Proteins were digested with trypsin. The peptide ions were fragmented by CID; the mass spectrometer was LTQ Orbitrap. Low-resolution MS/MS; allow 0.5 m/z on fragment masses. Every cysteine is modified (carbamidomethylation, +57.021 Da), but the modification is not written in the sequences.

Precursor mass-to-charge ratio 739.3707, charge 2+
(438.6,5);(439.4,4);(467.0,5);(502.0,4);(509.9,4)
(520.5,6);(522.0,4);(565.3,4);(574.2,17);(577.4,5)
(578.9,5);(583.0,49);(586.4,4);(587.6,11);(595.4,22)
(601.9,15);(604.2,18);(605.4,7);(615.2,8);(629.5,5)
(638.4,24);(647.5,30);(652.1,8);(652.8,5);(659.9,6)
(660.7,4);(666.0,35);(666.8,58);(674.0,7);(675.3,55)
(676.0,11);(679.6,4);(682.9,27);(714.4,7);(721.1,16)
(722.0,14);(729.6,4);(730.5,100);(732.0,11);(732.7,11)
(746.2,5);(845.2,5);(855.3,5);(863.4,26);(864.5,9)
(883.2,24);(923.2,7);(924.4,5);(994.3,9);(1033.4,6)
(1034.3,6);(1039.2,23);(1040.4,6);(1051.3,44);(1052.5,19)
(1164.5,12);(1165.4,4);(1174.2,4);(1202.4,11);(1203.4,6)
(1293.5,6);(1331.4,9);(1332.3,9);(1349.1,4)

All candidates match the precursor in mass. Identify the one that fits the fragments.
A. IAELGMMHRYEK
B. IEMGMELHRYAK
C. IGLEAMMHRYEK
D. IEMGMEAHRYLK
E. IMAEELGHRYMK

IAELGMMHRYEK (A). The matched b and y ions number 20 for A, 4 for B, 15 for C, 4 for D and 5 for E.

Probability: 99%
Assignments: {"y4+": 595.4, "y6+": 863.4, "y7+": 994.3, "y8+": 1051.3, "y9+": 1164.5, "y9++": 583.0, "y10+": 1293.5, "y10++": 647.5, "y11++": 682.9, "b6+": 615.2, "b7+": 746.2, "b8+": 883.2, "b9+": 1039.2, "b10+": 1202.4, "b10++": 601.9, "b11+": 1331.4, "y5-H2O+": 714.4, "y6-H2O+": 845.2, "y8-H2O+": 1033.4, "y10-H2O++": 638.4, "a8+": 855.3, "precursor-H2O++": 730.5, "y6+ M+1": 864.5, "b9+ M+1": 1040.4, "y8+ M+1": 1052.5, "y9+ M+1": 1165.4, "b10+ M+1": 1203.4, "b11+ M+1": 1332.3}